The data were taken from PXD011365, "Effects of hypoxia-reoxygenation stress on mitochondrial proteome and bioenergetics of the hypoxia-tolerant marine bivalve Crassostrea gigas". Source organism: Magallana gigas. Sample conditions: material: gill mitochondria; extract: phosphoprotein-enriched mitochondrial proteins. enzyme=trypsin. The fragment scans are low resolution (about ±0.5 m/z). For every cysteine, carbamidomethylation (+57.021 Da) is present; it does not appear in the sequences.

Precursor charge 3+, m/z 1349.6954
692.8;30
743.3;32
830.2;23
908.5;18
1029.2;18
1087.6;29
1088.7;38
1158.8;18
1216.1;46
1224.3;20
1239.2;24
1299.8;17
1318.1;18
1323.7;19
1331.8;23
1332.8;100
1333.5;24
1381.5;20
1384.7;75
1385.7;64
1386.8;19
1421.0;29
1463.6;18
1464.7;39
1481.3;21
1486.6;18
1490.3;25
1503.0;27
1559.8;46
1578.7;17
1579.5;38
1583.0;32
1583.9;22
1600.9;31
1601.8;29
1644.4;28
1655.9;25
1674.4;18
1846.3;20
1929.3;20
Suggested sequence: ILSSQDVMSGFDAILDNLAELTIDTPEAPSVIGQFIAR (60%); alternatively something else (40%)
Neutral mass: 4046.064 Da
Annotation:
692.8 → y(13)^2
743.3 → b(7)
1029.2 → y(19)^2
1087.6 → y(10)
1224.3 → b(23)^2
1384.7 → y(13)
1385.7 → y(13)+i
1464.7 → b(14)
1559.8 → b(15)-H2O
1600.9 → y(15)
1601.8 → y(15)+i